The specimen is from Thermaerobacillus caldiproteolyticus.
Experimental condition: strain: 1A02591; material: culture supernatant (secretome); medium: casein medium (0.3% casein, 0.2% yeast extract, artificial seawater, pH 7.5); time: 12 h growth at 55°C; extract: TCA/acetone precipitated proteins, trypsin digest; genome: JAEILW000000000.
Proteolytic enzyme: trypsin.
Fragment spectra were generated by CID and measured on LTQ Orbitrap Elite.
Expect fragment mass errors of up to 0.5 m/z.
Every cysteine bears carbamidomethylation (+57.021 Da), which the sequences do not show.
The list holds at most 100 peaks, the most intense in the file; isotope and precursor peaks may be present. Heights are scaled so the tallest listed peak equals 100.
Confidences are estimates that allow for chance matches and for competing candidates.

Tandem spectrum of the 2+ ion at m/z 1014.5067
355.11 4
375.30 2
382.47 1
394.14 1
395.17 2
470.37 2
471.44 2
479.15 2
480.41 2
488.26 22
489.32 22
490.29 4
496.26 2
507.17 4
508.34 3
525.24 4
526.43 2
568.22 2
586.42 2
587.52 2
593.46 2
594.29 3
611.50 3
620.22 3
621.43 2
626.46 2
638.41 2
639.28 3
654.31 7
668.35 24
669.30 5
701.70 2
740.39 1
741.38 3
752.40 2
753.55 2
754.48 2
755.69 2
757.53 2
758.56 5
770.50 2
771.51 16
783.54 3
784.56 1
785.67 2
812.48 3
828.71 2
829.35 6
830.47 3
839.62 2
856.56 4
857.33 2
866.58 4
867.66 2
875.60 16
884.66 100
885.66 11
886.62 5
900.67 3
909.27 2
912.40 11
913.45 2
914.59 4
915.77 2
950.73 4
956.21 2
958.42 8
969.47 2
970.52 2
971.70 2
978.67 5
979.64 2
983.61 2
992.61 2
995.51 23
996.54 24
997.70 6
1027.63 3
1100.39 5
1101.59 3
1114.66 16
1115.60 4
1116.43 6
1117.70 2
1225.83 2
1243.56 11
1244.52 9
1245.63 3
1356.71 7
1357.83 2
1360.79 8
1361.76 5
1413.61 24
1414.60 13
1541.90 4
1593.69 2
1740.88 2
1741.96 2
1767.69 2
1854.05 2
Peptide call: LFPEKGLESDEDGSHVIR, 99%
PTMs: none; Monoisotopic mass: 2026.9960 Da; Precursor mass error: +1.4 ppm; Share of listed intensity explained: 54%; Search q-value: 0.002; Protein's organism: Thermaerobacillus caldiproteolyticus; Observed mass: 2026.999 Da; Order not fixed by the main ion series: L1-F2, P3-E4, S14-R18
What each peak is: [(884.66, "y16 2+"), (1413.61, "y13"), (668.35, "y6"), (875.60, "y16-H2O 2+"), (771.51, "y14 2+"), (1114.66, "y10"), (1414.60, "y13 iso1"), (912.40, "y8"), (1243.56, "y11"), (1244.52, "y11 iso1"), (1360.79, "b12"), (654.31, "b6-H2O"), (1356.71, "y12"), (1116.43, "b10"), (1361.76, "b12 iso1"), (669.30, "y6 iso1"), (914.59, "b8"), (1115.60, "y10 iso1"), (1541.90, "y14"), (783.54, "y7"), (1027.63, "y9"), (594.29, "y5-NH3"), (611.50, "y5"), (593.46, "y5-H2O"), (913.45, "y8 iso1"), (757.53, "a7"), (1357.83, "y12 iso1"), (1767.69, "y16"), (983.61, "b9-H2O"), (915.77, "b8 iso1"), (784.56, "y7 iso1")]